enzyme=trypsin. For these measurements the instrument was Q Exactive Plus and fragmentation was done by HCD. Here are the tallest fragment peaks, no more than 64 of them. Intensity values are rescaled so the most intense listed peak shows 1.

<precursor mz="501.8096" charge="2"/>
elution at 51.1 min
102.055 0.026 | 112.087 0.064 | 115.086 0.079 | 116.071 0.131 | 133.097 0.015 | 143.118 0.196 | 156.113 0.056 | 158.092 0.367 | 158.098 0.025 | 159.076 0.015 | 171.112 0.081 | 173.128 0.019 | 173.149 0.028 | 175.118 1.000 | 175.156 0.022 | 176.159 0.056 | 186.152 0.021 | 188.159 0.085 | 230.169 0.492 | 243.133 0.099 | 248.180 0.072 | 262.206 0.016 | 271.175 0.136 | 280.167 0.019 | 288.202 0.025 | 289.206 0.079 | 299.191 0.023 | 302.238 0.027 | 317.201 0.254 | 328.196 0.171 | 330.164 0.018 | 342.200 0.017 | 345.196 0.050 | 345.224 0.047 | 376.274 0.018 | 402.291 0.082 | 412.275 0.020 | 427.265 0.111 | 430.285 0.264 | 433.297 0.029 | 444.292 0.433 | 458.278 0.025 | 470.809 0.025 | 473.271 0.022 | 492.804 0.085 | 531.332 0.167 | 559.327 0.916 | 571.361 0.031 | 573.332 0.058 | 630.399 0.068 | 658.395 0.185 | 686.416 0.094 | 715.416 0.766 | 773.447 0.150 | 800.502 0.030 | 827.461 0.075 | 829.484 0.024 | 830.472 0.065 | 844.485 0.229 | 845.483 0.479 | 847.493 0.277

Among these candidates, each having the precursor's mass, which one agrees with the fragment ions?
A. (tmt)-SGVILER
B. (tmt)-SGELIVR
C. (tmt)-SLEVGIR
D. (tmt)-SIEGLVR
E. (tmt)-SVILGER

Answer: C
Matching the b and y ions to the spectrum gives 3 for A, 3 for B, 11 for C, 7 for D and 3 for E.

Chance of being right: 0.99
Explained peaks:
y_1: 175.118
y_2: 288.202
y_3: 345.224
y_4: 444.292
y_5: 573.332
y_6: 686.416
b_1: 317.201
b_2: 430.285
b_3: 559.327
b_4: 658.395
b_5: 715.416
y_1-NH3: 158.092
y_2-NH3: 271.175
y_3-NH3: 328.196
y_4-NH3: 427.265
b_2-H2O: 412.275
a_1: 289.206
a_2: 402.291
a_3: 531.332
a_4: 630.399
parent-H2O++: 492.804
internal GI-CO: 143.118
internal GI: 171.112
internal LE: 243.133
internal LEV: 342.200
Imm-E: 102.055
Imm-R-NH3: 112.087
tag ion: 230.169